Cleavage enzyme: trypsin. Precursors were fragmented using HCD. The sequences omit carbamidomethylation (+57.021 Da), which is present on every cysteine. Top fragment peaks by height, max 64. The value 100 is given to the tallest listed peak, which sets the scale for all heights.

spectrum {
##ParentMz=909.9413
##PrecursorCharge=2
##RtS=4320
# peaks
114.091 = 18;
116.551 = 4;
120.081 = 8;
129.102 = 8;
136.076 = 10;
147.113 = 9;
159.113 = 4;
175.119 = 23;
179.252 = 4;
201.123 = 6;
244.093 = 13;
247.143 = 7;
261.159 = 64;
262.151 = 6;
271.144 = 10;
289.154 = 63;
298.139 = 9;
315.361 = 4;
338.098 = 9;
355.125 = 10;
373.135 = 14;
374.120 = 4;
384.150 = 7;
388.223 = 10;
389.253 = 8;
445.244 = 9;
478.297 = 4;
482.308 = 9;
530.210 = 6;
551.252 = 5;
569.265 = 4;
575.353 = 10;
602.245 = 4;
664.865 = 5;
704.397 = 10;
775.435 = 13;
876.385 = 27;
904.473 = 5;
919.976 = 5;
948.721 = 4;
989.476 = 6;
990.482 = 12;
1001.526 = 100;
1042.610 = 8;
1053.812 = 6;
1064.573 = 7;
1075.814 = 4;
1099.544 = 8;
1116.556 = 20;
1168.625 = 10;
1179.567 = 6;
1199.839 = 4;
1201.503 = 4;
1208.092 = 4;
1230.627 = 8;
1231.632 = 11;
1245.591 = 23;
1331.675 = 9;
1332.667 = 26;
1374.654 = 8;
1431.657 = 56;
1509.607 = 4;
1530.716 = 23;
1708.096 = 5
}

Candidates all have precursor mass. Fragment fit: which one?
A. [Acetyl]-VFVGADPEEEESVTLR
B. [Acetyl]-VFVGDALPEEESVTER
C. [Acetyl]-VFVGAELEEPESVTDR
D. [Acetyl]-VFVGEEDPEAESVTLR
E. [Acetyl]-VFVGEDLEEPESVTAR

Final answer: D, [Acetyl]-VFVGEEDPEAESVTLR.

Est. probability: 99%
Fragment annotation: 114.091: a1 | 120.081: imm. F | 175.119: y1 | 201.123: internal-VT | 247.143: internal-FV | 261.159: a2 | 271.144: b2-H2O | 289.154: b2 | 298.139: internal-PEA | 374.120: internal-EED | 388.223: b3 | 389.253: y3 | 445.244: b4 | 575.353: y5 | 704.397: y6 | 775.435: y7 | 904.473: y8 | 1001.526: y9 | 1099.544: y10-NH3 | 1116.556: y10 | 1245.591: y11 | 1374.654: y12 | 1431.657: y13 | 1530.716: y14